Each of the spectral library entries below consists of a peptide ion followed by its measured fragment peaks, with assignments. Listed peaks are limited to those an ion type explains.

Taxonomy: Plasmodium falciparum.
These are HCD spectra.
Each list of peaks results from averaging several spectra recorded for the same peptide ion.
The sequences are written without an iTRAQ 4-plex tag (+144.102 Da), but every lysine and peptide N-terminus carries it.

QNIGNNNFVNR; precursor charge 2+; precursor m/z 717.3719
101.072[12.67][Q immonium] 145.109[65.71][cleaved tag] 175.120[58.25][y1] 245.174[19.05][a1] 272.138[17.09][y2-17] 273.170[52.45][b1] 289.165[18.73][y2] 343.139[9.80][NNN internal]
387.214[60.12][b2] 388.235[18.45][y3] 472.303[29.23][a3] 500.297[31.31][b3] 649.346[13.64][y5] 671.365[10.84][b5] 708.373[11.32][precursor-18^2] 708.863[61.82][precursor-17^2]
763.387[14.66][y6] 785.407[10.28][b6] 877.435[14.76][y7] 899.453[17.49][b7] 917.427[12.53][y8-17] 934.455[100.00][y8] 1047.538[33.15][y9] 1144.555[14.75][y10-17]
1161.582[68.96][y10]
P(correct): 0.99

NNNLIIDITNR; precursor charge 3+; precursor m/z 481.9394
145.109[3.56][cleaved tag] 158.093[4.45][y1-17] 175.120[16.31][y1] 187.145[1.22][IT-28 internal] 198.087[1.13][TN-18 internal] 201.124[11.25][ID-28 internal] 215.140[1.45][IT internal] 216.098[3.50][TN internal]
229.119[7.75][ID internal] 259.153[6.66][b1] 272.136[9.91][y2-17] 289.163[5.01][y2] 342.203[3.17][IID internal] 345.202[1.26][a2] 373.197[13.82][b2] 390.210[16.24][y3]
443.253[1.34][IDIT internal] 459.243[13.66][a3] 470.213[4.75][b3-17] 485.284[2.48][y4-18] 486.272[2.68][y4-17] 487.240[100.00][b3] 503.295[46.46][y4] 572.330[20.75][a4]
600.324[58.59][b4] 618.322[45.83][y5] 685.413[2.11][a5] 713.408[11.58][b5] 714.402[3.30][b5 isotope] 731.407[44.38][y6] 844.492[6.22][y7]
P(correct): 0.99

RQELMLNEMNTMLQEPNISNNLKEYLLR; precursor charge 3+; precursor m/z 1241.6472
136.076[11.45][Y immonium] 145.108[14.29][cleaved tag] 175.119[34.94][y1] 212.103[20.46][PN internal] 242.150[9.85][LQ internal] 258.109[11.20][QE internal] 288.204[9.23][y2] 325.187[6.63][PNI internal]
401.287[7.77][y3] 558.310[7.97][b3] 564.350[18.20][y4] 579.807[36.67][b8^2] 645.327[16.93][b9^2] 654.374[9.41][b4-17] 671.399[12.30][b4] 697.402[15.18][y10^2]
702.349[48.93][b10^2] 743.869[55.84][b11-18^2] 752.874[66.74][b11^2] 802.440[18.33][b5] 809.888[11.75][b12-17^2] 818.394[23.31][b12^2] 850.979[14.06][y13-17^2] 859.491[100.00][y13^2]
874.933[21.50][b13^2] 915.006[8.92][y14-18^2] 915.516[28.13][b6] 924.016[12.23][y14^2] 938.961[24.92][b14^2] 965.592[8.01][y6] 1003.486[29.39][b15^2] 1029.567[11.09][b7]
1158.610[15.01][b8] 1235.649[13.06][precursor-18^3] 1235.976[39.86][precursor-17^3] 1289.650[12.28][b9] 1393.793[16.54][y10]
P(correct): 0.99

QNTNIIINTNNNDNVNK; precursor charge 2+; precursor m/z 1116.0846
145.108[49.68][cleaved tag] 186.124[2.96][NV-28 internal] 198.088[5.37][NT-18 internal] 200.140[7.61][NI-28 internal] 201.099[4.35][NN-28 internal] 202.083[8.70][ND-28 internal] 214.119[3.38][NV internal] 216.099[14.01][NT internal]
228.135[9.63][NI internal] 229.094[36.28][NN internal] 230.078[11.56][ND internal] 273.168[29.10][b1] 291.216[98.68][y1] 330.142[3.66][NTN internal] 343.137[8.14][NNN internal] 344.121[7.23][NND internal]
387.211[12.01][b2] 387.245[4.45][y2-18] 388.233[13.83][y2-17] 405.259[56.49][y2] 458.164[4.35][NNND internal] 470.250[16.81][b3-18] 488.260[10.02][b3] 504.328[14.25][y3]
574.308[7.34][a4] 584.292[10.60][b4-18] 585.276[8.54][b4-17] 601.347[3.98][y4-17] 602.303[100.00][b4] 618.372[39.67][y4] 687.393[18.74][a5] 698.362[10.89][b5-17]
715.388[93.80][b5] 733.401[10.11][y5] 828.473[43.41][b6] 847.444[8.39][y6] 961.487[6.96][y7]
P(correct): 0.99